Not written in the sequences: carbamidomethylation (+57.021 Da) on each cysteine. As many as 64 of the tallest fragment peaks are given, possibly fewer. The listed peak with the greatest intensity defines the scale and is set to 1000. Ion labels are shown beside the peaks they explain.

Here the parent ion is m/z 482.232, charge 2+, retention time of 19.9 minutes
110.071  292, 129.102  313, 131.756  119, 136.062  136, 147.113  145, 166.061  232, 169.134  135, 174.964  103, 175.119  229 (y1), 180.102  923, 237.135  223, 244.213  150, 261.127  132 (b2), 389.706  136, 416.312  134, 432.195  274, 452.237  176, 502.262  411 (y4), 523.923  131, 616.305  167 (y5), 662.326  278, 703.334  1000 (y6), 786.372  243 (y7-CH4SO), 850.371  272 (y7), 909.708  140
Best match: IM[+15.9949]SNPTER
Match confidence: 99%
Other possibilities: none found
Formula: C38H66N12O15S; From protein: Importin N-terminal domain-containing protein (EHI_171760, C4MAH1); Location: 194-201; Stretches of unproven order: P5-E7

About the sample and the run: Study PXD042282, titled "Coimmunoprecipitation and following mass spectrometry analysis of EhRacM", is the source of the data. Sample organism: Entamoeba histolytica HM-1:IMSS. Sample details: strain: HM-1:IMSS; material: trophozoites; genotype: HA-EhRacM overexpression; treatment: DSP crosslinking; medium: BIS medium; extract: anti-HA co-immunoprecipitation eluate. Enzyme used for proteolysis: trypsin. Measured on Orbitrap Fusion Lumos.